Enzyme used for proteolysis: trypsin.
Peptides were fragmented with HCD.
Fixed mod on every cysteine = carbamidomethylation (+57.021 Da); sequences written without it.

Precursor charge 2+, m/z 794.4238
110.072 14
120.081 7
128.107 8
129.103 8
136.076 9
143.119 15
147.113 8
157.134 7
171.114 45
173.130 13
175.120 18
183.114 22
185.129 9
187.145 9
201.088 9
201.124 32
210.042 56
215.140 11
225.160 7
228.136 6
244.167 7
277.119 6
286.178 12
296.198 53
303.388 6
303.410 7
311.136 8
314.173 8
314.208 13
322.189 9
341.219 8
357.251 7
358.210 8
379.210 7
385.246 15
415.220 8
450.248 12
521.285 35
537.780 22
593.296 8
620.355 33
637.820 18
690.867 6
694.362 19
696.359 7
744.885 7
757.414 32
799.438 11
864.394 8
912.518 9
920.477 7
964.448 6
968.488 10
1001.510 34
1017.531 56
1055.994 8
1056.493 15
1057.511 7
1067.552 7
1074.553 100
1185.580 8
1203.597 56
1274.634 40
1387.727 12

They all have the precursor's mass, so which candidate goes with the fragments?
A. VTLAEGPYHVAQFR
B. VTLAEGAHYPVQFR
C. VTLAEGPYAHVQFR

Option A. Matched b and y fragment ions: 21 for A, 15 for B and 17 for C.

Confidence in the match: very strong, 99%
Explained peaks: {"y1": 175.120, "y2": 322.189, "y3": 450.248, "y4": 521.285, "y5": 620.355, "y6": 757.414, "y7": 920.477, "y8": 1017.531, "y9": 1074.553, "y9++": 537.780, "y10": 1203.597, "y11": 1274.634, "y11++": 637.820, "y12": 1387.727, "y12++": 694.362, "y13++": 744.885, "b2": 201.124, "b3": 314.208, "b4": 385.246, "b9": 968.488, "b10": 1067.552, "y10-H2O": 1185.580, "y10-H2O++": 593.296, "b2-H2O": 183.114, "b3-H2O": 296.198, "a2": 173.130, "a4": 357.251, "int. VA-CO": 143.119, "int. LA-CO": 157.134, "int. VA": 171.114, "int. LA": 185.129, "int. TL-CO": 187.145, "int. AE": 201.088, "int. TL": 215.140, "int. TLA": 286.178, "int. LAE": 314.173, "int. TLAE": 415.220, "imm(H)": 110.072, "imm(F)": 120.081, "imm(Y)": 136.076}